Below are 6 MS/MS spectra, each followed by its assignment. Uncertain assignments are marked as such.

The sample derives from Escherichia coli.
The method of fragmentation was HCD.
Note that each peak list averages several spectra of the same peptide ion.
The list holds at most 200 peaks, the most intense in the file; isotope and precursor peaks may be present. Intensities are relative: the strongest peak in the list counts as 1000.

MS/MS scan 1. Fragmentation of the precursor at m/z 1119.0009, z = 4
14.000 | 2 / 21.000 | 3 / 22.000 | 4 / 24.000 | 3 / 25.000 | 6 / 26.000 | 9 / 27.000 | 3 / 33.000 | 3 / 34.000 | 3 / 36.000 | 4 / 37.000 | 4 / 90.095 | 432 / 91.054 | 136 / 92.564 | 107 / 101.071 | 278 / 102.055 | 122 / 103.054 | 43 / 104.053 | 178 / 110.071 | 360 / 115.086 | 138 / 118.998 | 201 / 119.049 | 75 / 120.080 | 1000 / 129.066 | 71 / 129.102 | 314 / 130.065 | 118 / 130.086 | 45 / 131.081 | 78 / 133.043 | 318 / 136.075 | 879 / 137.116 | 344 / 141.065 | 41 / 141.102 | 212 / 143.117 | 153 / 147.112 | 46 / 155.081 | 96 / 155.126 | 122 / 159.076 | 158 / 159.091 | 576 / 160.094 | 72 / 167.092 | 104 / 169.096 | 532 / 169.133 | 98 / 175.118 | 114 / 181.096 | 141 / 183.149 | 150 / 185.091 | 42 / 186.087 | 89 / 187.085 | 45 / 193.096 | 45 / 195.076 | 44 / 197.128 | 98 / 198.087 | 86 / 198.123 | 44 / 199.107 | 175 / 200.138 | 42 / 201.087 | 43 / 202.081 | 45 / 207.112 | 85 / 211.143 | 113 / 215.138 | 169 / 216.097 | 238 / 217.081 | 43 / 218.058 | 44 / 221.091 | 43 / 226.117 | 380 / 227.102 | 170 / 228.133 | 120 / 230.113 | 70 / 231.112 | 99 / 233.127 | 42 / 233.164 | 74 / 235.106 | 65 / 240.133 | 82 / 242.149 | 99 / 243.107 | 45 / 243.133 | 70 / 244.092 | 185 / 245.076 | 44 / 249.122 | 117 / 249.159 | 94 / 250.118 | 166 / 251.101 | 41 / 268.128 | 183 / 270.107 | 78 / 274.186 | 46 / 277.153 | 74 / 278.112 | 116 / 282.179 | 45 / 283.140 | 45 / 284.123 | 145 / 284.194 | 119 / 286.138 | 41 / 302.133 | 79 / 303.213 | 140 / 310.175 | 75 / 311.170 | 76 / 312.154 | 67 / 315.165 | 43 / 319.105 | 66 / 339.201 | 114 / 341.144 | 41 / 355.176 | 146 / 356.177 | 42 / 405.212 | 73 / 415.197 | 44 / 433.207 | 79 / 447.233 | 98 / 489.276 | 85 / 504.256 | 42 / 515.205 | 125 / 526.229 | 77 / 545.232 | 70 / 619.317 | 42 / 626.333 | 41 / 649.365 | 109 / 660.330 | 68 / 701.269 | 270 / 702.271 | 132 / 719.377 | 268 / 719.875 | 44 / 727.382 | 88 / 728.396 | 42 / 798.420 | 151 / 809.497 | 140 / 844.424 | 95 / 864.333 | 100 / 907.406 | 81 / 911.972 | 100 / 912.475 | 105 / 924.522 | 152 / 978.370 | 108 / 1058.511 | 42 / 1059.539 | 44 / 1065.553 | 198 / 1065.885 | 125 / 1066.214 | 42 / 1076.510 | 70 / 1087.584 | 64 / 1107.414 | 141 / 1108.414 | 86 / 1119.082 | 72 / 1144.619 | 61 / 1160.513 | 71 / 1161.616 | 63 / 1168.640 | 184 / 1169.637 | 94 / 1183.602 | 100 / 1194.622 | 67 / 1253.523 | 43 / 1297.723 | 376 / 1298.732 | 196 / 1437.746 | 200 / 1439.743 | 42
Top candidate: SAC(+57.02)PTC(+57.02)GSCSGMFTANSMNC(+57.02)LTEALGLSQPGNGSLLATHADRK (prob. 60%)
Assigned peaks:
* 147.112 = y1 +K
* 303.213 = y2 +R
* 489.276 = y4 +AD
* 626.333 = y5 +H
* 727.382 = y6 +T
* 243.133 = y6+++
* 798.420 = y7 +A
* 1168.640 = y11
* 159.076 = b2 +SA
* 319.105 = b3 +C(+57.02)
* 129.102 = y1-H2O
* 130.086 = y1-NH3
* 1059.539 = y21-NH3++
* 141.065 = b2-H2O
* 131.081 = a2
* 101.071 = immonium Q
* 102.055 = immonium E
* 104.053 = immonium M
* 110.071 = immonium H
* 120.080 = immonium F
* 133.043 = immonium C(cam)
* 728.396 = y6 isotope
* 1169.637 = y11 isotope

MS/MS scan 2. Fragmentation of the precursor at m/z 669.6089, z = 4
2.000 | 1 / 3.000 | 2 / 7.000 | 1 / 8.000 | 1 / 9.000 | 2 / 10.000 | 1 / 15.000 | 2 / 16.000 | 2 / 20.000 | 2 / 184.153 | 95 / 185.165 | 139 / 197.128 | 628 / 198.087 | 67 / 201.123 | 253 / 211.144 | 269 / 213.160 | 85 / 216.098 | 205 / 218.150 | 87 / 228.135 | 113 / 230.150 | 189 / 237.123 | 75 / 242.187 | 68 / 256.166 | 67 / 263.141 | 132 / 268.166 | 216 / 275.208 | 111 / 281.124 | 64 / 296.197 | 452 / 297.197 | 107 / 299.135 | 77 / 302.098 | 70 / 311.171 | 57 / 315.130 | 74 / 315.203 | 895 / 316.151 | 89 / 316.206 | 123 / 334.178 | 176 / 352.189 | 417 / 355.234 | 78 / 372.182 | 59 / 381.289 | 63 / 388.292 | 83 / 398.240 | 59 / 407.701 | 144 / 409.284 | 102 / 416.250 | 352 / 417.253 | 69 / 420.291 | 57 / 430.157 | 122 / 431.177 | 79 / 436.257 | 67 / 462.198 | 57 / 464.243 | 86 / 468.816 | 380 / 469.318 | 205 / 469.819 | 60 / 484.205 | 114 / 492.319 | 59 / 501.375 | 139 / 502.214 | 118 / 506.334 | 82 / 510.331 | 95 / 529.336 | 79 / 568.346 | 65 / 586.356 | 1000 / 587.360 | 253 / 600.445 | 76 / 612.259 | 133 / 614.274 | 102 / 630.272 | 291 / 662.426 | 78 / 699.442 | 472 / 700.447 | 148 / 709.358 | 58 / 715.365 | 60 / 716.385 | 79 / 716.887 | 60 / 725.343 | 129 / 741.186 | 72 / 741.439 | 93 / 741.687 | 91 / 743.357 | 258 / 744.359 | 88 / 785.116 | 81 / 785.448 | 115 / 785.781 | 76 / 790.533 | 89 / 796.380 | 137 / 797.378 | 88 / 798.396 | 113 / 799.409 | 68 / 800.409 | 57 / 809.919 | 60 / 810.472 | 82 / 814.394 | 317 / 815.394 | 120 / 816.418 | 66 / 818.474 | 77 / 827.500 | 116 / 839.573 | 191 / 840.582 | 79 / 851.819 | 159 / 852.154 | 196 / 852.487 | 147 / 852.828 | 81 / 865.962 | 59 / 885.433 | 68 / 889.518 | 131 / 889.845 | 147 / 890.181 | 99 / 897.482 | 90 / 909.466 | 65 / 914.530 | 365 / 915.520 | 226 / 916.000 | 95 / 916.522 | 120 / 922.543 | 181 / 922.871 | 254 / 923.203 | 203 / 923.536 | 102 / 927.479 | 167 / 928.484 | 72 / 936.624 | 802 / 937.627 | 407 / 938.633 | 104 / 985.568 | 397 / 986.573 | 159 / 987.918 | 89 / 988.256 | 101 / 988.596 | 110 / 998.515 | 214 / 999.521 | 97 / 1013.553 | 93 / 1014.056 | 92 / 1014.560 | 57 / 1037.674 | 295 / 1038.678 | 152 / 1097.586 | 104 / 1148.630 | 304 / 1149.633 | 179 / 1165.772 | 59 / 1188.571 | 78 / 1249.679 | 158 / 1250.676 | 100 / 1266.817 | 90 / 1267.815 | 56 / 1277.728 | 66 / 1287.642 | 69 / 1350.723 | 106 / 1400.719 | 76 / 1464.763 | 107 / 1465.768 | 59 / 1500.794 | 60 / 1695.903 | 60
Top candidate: SLDDAQIALAVIN(+0.98)TTYASQIGLTPAK (prob. 99%)
Molecular formula: C118H195N29O41 | Calculated mass: 2674.4065 Da | Bonds covered: 22 of 25 | Order not shown by the fragments: S1-L2, I12-N13, A25-K26
Assigned peaks:
* 218.150 = y2 +AK
* 315.203 = y3 +P
* 416.250 = y4 +T
* 529.336 = y5 +L
* 586.356 = y6 +G
* 699.442 = y7 +I
* 827.500 = y8 +Q
* 914.530 = y9 +S
* 985.568 = y10 +A
* 1148.630 = y11 +Y
* 1249.679 = y12 +T
* 1350.723 = y13 +T
* 201.123 = b2 +SL
* 316.151 = b3 +D
* 431.177 = b4 +D
* 502.214 = b5 +A
* 630.272 = b6 +Q
* 743.357 = b7 +I
* 814.394 = b8 +A
* 927.479 = b9 +L
* 998.515 = b10 +A
* 1097.586 = b11 +V
* 297.197 = y3-H2O
* 398.240 = y4-H2O
* 256.166 = y5-H2O++
* 568.346 = y6-H2O
* 810.472 = y8-NH3
* 865.962 = y17-H2O++
* 484.205 = b5-H2O
* 612.259 = b6-H2O
* 725.343 = b7-H2O
* 796.380 = b8-H2O
* 909.466 = b9-H2O
* 715.365 = a7
* 185.165 = VI-CO internal
* 198.087 = SQ-H2O internal
* 213.160 = VI internal
* 216.098 = SQ internal
* 302.098 = DDA internal
* 315.130 = DAQ internal
* 355.234 = ALAV internal
* 430.157 = DDAQ internal
* 316.206 = y3 isotope
* 417.253 = y4 isotope
* 587.360 = y6 isotope
* 700.447 = y7 isotope
* 744.359 = b7 isotope
* 797.378 = b8-H2O isotope
* 815.394 = b8 isotope
* 915.520 = y9 isotope
* 916.522 = y9 2nd isotope
* 928.484 = b9 isotope
* 986.573 = y10 isotope
* 999.521 = b10 isotope
* 1149.633 = y11 isotope
* 1250.676 = y12 isotope

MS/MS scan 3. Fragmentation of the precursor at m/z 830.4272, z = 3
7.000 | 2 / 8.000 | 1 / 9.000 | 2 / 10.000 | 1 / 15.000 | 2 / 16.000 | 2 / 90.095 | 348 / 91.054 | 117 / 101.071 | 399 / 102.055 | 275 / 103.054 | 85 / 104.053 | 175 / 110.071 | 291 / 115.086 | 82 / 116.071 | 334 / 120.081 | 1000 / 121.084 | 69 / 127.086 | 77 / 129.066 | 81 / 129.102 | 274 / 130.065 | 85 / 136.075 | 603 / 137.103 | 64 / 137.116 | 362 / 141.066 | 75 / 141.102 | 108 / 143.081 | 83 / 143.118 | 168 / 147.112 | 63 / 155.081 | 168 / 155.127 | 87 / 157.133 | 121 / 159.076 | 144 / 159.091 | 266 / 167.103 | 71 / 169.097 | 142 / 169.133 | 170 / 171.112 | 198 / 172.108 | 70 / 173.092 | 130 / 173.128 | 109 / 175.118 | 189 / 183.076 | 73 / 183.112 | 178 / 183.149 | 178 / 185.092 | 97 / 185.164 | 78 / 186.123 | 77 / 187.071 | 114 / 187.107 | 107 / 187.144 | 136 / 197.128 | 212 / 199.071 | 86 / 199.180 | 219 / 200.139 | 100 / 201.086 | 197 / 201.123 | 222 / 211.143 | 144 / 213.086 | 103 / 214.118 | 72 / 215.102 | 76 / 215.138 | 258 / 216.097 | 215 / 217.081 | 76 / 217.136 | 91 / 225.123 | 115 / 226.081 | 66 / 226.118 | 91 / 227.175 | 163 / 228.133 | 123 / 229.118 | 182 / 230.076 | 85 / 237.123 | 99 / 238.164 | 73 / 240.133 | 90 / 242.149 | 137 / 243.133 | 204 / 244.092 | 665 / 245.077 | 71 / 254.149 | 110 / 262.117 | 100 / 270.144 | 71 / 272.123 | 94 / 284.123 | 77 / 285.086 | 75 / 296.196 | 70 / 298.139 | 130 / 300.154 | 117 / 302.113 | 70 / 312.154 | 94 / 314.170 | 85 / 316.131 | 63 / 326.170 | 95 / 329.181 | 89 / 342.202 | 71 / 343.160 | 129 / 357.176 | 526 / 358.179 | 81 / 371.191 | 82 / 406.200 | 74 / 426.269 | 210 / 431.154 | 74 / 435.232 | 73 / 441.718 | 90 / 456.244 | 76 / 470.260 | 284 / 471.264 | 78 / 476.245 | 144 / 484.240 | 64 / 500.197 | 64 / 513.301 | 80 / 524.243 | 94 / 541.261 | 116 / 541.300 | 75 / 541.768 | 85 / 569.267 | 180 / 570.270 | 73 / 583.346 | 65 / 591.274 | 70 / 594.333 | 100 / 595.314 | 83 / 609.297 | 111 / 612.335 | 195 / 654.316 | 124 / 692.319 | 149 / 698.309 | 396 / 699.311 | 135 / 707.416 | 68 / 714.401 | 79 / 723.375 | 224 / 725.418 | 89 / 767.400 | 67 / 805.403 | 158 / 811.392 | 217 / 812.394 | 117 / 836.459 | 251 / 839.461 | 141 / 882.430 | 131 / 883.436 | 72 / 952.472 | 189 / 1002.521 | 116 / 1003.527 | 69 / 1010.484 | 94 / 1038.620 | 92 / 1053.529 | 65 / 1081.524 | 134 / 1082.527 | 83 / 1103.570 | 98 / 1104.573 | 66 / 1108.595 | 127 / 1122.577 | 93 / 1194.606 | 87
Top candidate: REPADEIAQALLNNTYTLFNVP (prob. 99%)
Molecular formula: C111H173N29O36 | Calculated mass: 2488.2598 Da | Bonds covered: 11 of 21 | Order not shown by the fragments: R1-D5, L12-L18
Assigned peaks:
* 116.071 = y1 +P
* 215.138 = y2 +V
* 329.181 = y3 +N
* 476.245 = y4 +F
* 569.267 = b5
* 698.309 = b6 +E
* 811.392 = b7 +I
* 406.200 = b7++
* 882.430 = b8 +A
* 441.718 = b8++
* 1010.484 = b9 +Q
* 1081.524 = b10 +A
* 541.261 = b10++
* 1194.606 = b11 +L
* 197.128 = y2-H2O
* 312.154 = y3-NH3
* 1053.529 = a10
* 284.123 = PAD internal
* 298.139 = EPA internal
* 314.170 = EIA internal
* 426.269 = QALL internal
* 101.071 = immonium Q
* 102.055 = immonium E
* 120.081 = immonium F
* 136.075 = immonium Y
* 121.084 = immonium F isotope
* 541.768 = b10++ isotope
* 570.270 = b5 isotope
* 699.311 = b6 isotope
* 812.394 = b7 isotope
* 883.436 = b8 isotope
* 1082.527 = b10 isotope

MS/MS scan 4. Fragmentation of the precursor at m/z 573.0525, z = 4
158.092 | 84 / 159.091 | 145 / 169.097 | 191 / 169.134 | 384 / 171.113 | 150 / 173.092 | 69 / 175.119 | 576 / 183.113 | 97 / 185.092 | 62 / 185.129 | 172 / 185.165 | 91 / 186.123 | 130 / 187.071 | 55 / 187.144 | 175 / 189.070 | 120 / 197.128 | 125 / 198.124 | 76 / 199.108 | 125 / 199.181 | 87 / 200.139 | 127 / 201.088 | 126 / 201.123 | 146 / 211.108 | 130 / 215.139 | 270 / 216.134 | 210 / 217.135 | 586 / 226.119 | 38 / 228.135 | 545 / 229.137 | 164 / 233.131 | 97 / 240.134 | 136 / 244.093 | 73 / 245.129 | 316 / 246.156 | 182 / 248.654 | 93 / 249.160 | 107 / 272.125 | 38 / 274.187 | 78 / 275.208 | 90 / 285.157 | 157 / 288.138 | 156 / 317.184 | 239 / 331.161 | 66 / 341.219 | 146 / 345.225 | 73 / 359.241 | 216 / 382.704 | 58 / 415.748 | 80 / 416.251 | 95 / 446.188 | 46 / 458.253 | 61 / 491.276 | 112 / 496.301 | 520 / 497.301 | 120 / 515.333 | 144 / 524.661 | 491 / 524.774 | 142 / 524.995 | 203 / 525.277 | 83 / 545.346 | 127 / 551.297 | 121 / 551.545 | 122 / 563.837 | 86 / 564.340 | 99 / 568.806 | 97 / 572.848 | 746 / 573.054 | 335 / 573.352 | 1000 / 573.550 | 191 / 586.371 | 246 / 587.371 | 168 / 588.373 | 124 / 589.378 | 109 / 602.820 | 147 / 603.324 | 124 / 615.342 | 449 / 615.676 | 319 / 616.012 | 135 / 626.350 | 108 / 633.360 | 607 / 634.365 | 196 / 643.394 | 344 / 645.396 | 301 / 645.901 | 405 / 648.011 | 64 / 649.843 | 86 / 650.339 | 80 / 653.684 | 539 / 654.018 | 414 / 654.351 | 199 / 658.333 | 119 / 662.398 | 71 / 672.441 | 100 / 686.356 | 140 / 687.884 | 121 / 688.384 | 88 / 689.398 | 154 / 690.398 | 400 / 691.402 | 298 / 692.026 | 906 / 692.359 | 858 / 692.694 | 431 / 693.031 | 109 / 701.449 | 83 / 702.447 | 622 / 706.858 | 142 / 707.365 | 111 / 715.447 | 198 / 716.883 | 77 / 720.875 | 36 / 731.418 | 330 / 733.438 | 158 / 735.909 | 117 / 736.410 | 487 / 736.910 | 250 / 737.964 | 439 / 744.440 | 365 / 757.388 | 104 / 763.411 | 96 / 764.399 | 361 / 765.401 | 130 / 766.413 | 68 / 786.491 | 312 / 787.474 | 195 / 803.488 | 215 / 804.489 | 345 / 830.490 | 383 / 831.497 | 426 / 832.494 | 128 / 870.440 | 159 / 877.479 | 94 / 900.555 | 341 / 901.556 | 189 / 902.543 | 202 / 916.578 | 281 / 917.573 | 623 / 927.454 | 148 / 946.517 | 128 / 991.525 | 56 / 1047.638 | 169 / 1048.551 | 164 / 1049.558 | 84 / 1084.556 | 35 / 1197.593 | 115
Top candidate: SKDN(+0.98)GRVVVEGVGNLMHHIAR (prob. 99%)
Molecular formula: C96H161N33O30S | Calculated mass: 2288.1808 Da | Bonds covered: 15 of 20 | Order not shown by the fragments: G5-V8, V9-E10, G11-V12
Assigned peaks:
* 175.119 = y1 +R
* 246.156 = y2 +A
* 359.241 = y3 +I
* 496.301 = y4 +H
* 248.654 = y4++
* 633.360 = y5 +H
* 317.184 = y5++
* 764.399 = y6 +M
* 382.704 = y6++
* 877.479 = y7 +L
* 991.525 = y8 +N
* 1048.551 = y9 +G
* 524.774 = y9++
* 602.820 = y11++ +GV
* 716.883 = y13++ +VE
* 615.342 = y17+++
* 653.684 = y18+++ +N(+0.98)
* 692.026 = y19+++ +D
* 551.297 = y20++++ +K
* 216.134 = b2 +SK
* 331.161 = b3 +D
* 446.188 = b4 +N(+0.98)
* 649.843 = b13++
* 706.858 = b14++ +N
* 763.411 = b15++ +L
* 158.092 = y1-NH3
* 658.333 = y12-H2O++
* 198.124 = b2-H2O
* 199.108 = b2-NH3
* 573.054 = precursor++++
* 285.157 = GNL internal
* 497.301 = y4 isotope
* 525.277 = y9++ isotope
* 551.545 = y20++++ isotope
* 603.324 = y11++ isotope
* 615.676 = y17+++ isotope
* 616.012 = y17+++ 2nd isotope
* 634.365 = y5 isotope
* 650.339 = b13++ isotope
* 654.018 = y18+++ isotope
* 654.351 = y18+++ 2nd isotope
* 692.359 = y19+++ isotope
* 692.694 = y19+++ 2nd isotope
* 693.031 = y19+++ 3rd isotope
* 707.365 = b14++ isotope
* 765.401 = y6 isotope
* 766.413 = y6 2nd isotope
* 1049.558 = y9 isotope

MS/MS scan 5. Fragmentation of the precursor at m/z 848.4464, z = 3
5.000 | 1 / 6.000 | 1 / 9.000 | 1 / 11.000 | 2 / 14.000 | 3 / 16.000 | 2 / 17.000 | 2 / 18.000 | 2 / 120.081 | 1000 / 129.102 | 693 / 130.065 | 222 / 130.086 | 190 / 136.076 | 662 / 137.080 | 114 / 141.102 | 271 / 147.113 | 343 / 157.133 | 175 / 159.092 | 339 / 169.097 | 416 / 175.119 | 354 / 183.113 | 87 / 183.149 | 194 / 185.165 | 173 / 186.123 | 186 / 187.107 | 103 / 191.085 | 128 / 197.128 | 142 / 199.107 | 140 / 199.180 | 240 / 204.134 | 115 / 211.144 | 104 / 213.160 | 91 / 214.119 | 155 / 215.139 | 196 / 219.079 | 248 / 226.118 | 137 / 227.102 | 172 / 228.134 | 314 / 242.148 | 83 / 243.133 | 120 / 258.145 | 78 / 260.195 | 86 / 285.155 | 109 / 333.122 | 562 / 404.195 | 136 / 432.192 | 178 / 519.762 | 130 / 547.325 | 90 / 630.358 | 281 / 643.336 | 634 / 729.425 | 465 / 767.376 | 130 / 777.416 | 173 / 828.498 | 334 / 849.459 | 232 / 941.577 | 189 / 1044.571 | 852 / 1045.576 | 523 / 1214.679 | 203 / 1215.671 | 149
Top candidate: SMNVPTVN(+0.98)LGMALGLPAVTETWIK (prob. 90%)
Molecular formula: C114H187N27O34S2 | Calculated mass: 2542.3175 Da | Bonds covered: 9 of 23 | Order not shown by the fragments: S1-M2, P5-L13, G14-L15, P16-V18, T19-E20, T21-W22
Assigned peaks:
* 147.113 = y1 +K
* 260.195 = y2 +I
* 547.325 = y4 +TW
* 777.416 = y6 +TE
* 1044.571 = y9 +PAV
* 1214.679 = y11 +GL
* 219.079 = b2 +SM
* 333.122 = b3 +N
* 432.192 = b4 +V
* 129.102 = y1-H2O
* 130.086 = y1-NH3
* 191.085 = a2
* 404.195 = a4
* 242.148 = ALG internal
* 159.092 = immonium W
* 1045.576 = y9 isotope
* 1215.671 = y11 isotope

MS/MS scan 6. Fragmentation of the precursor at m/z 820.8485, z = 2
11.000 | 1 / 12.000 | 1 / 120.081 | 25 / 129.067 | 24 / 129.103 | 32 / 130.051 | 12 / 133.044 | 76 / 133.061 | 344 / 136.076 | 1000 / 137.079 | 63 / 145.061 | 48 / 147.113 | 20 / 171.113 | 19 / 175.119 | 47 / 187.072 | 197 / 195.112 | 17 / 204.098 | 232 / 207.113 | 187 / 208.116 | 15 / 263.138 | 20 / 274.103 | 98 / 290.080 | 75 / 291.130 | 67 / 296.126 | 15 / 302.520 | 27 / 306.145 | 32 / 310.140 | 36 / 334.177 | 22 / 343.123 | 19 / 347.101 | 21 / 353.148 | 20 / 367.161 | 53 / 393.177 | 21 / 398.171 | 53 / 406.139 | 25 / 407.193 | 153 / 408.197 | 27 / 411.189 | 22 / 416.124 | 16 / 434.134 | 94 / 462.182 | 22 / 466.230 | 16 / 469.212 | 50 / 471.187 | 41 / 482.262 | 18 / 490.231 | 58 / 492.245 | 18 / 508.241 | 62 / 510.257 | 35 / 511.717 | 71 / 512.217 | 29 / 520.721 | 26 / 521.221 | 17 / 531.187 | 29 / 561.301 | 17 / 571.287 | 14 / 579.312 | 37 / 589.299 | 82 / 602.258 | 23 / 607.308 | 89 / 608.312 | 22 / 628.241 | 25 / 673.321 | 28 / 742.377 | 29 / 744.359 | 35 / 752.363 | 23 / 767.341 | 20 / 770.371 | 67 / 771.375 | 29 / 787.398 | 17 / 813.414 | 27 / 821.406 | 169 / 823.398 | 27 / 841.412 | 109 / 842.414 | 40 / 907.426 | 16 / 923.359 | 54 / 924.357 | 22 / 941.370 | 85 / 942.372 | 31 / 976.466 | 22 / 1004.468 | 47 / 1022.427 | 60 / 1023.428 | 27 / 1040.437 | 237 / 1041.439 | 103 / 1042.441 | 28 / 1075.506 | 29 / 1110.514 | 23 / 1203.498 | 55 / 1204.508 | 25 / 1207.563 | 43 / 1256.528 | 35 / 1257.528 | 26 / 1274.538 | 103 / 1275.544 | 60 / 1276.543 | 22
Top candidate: SGEC(+57.02)PPPDTVYAYAN (prob. 99%)
Molecular formula: C71H101N17O26S | Calculated mass: 1639.6824 Da | Bonds covered: 11 of 14 | Order not shown by the fragments: S1-G2, P7-T9
Assigned peaks:
* 133.061 = y1 +N
* 204.098 = y2 +A
* 367.161 = y3 +Y
* 1110.514 = y10
* 1207.563 = y11 +P
* 145.061 = b2 +SG
* 274.103 = b3 +E
* 434.134 = b4 +C(+57.02)
* 531.187 = b5 +P
* 628.241 = b6 +P
* 941.370 = b9 +PDT
* 1040.437 = b10 +V
* 1203.498 = b11 +Y
* 1274.538 = b12 +A
* 187.072 = y2-NH3
* 416.124 = b4-H2O
* 923.359 = b9-H2O
* 1022.427 = b10-H2O
* 1256.528 = b12-H2O
* 406.139 = a4
* 195.112 = PP internal
* 263.138 = VY internal
* 290.080 = EC(+57.02) internal
* 306.145 = AYA internal
* 310.140 = PPD internal
* 334.177 = VYA internal
* 347.101 = GEC(+57.02) internal
* 398.171 = YAY internal
* 407.193 = PPPD internal
* 411.189 = PPDT internal
* 469.212 = YAYA internal
* 508.241 = PPPDT internal
* 510.257 = PPDTV internal
* 607.308 = PPPDTV internal
* 673.321 = PPDTVY internal
* 133.044 = immonium C(cam)
* 136.076 = immonium Y
* 137.079 = immonium Y isotope
* 408.197 = PPPD internal isotope
* 608.312 = PPPDTV internal isotope
* 924.357 = b9-H2O isotope
* 942.372 = b9 isotope
* 1023.428 = b10-H2O isotope
* 1041.439 = b10 isotope
* 1042.441 = b10 2nd isotope
* 1204.508 = b11 isotope
* 1257.528 = b12-H2O isotope
* 1275.544 = b12 isotope
* 1276.543 = b12 2nd isotope